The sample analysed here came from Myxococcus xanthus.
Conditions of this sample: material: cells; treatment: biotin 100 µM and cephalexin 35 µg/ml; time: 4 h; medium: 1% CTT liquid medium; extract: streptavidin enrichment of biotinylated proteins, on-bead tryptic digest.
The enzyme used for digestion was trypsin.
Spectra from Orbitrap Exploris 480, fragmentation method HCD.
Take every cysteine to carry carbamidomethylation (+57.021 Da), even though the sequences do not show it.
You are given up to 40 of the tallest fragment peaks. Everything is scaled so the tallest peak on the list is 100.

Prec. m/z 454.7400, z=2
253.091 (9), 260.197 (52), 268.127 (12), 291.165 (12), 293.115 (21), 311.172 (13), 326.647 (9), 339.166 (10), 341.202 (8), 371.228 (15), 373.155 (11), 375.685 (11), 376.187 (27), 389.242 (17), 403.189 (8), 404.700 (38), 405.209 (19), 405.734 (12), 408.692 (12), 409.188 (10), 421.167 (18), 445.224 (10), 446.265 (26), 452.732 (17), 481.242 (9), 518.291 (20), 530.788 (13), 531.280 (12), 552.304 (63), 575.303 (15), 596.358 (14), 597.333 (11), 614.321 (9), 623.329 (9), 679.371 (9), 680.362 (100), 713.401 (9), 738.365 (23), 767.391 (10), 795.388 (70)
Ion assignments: 680.362: y6, 552.304: y4, 260.197: y2, 389.242: y3, 371.228: y3-H2O, 268.127: b3-H2O, 339.166: b4-H2O
Best match: EVGAYELK
Confidence: 99%
Modifications: none
Chemical formula: C41H65N9O14
Calculated mass: 907.4651 Da
Precursor mass error: +0.4 ppm
Matched intensity: 34%
Backbone bonds with an ion: 4 of 7
Order not shown by the fragments: E1-V2, G3-A4, L7-K8